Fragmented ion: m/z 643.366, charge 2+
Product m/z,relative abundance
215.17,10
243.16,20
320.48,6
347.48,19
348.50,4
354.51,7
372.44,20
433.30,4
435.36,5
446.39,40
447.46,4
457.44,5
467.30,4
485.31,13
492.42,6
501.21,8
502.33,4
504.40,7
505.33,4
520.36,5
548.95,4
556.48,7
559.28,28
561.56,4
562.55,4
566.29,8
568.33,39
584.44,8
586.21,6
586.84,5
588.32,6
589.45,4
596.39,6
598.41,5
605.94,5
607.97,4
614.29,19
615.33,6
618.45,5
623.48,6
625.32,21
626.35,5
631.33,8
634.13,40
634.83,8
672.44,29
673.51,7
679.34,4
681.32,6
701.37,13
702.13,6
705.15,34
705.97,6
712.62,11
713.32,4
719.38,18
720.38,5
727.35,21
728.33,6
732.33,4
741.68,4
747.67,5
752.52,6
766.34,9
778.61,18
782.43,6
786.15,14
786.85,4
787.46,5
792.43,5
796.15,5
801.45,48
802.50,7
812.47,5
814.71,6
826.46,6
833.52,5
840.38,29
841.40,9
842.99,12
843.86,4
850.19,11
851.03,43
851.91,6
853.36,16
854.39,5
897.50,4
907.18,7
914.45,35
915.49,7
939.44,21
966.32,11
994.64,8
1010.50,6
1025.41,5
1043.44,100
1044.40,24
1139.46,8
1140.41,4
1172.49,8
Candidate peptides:
- IEELELIVAEK	99%
Formula: C58H100N12O20 | Calculated mass: 1284.7177 Da | Intensity explained: 47% | From protein: 26S proteasome regulatory subunit 8 (BEMITA_LOCUS5737, A0A9P0F3H5) | Protein's organism: Bemisia tabaci | Observed mass: 1284.717 Da
Explained peaks: 446.39 [y(4)], 559.28 [y(5)], 672.44 [y(6)], 801.45 [y(7)], 914.45 [y(8)], 1043.44 [y(9)], 243.16 [b(2)], 485.31 [b(4)], 614.29 [b(5)], 727.35 [b(6)], 840.38 [b(7)], 939.44 [b(8)], 1010.50 [b(9)], 1139.46 [b(10)], 897.50 [y(8)-NH3], 467.30 [b(4)-H2O], 596.39 [b(5)-H2O], 215.17 [a(2)], 634.13 [precursor-H2O++], 447.46 [y(4) isotope], 615.33 [b(5) isotope], 673.51 [y(6) isotope], 728.33 [b(6) isotope], 802.50 [y(7) isotope], 841.40 [b(7) isotope], 915.49 [y(8) isotope], 1044.40 [y(9) isotope], 1140.41 [b(10) isotope]

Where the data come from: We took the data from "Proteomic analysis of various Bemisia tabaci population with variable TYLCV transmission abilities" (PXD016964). Source species: Bemisia tabaci. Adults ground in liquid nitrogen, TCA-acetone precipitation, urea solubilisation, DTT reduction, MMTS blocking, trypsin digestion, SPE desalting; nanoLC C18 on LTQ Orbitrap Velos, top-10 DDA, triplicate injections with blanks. Sample details: material: whole adult insects; medium: cotton seedlings. The sample was digested using trypsin. Source instrument: LTQ Orbitrap Velos. Expect fragment mass errors of up to 0.5 m/z.